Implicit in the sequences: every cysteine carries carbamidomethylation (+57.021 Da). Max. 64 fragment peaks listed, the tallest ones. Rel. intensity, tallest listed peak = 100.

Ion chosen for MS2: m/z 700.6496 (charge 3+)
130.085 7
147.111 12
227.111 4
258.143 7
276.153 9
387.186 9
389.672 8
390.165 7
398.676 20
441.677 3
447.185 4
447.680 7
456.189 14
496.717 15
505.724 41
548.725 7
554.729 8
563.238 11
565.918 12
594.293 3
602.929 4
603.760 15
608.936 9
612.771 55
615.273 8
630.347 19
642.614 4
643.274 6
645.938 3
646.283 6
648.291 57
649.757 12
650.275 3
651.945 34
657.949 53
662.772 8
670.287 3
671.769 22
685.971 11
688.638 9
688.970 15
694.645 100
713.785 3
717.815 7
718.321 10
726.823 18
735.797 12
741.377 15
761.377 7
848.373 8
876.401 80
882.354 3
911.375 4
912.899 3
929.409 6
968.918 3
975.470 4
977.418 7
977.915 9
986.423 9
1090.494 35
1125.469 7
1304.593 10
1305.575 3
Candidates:
- SRTSTDLDVDVDQPKEEK plus a calcium ion in place of two protons (+37.947 Da), site not determined, 90%
Protein match: Latent-transforming growth factor beta-binding protein 1 (LTBP1, Q14766)
Taxon: Homo sapiens
Neutral mass: 2098.927 Da
Interpreted peaks:
130.085,y1-NH3
147.111,y1
227.111,b2-NH3
258.143,y2-H2O
276.153,y2
387.186,y3-H2O
447.185,y7-H2O 2+
447.680,y7-NH3 2+
456.189,y7 2+
496.717,y8-H2O 2+
505.724,y8 2+
554.729,y9-NH3 2+
563.238,y9 2+
603.760,y10-H2O 2+
612.771,y10 2+
630.347,y5
648.291,b6
662.772,b12-H2O 2+
670.287,y11 2+
671.769,b12 2+
694.645,precursor-H2O 3+
717.815,y12-H2O 2+
718.321,y12-NH3 2+
726.823,y12 2+
735.797,b13 2+
741.377,y6-NH3
761.377,b7
848.373,b15 2+
876.401,b8
911.375,y7
912.899,b16 2+
975.470,b9
977.418,b17 2+
977.915,b17 2+ isotope
1090.494,b10
1125.469,y9

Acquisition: The origin of the sample is Homo sapiens. Experimental condition: strain: HEK293T; material: recombinant protein purified from conditioned medium; genotype: wild type; protein: LTBP1. The proteins underwent trypsin digestion. The peptide ions were fragmented by HCD; the mass spectrometer was Q Exactive.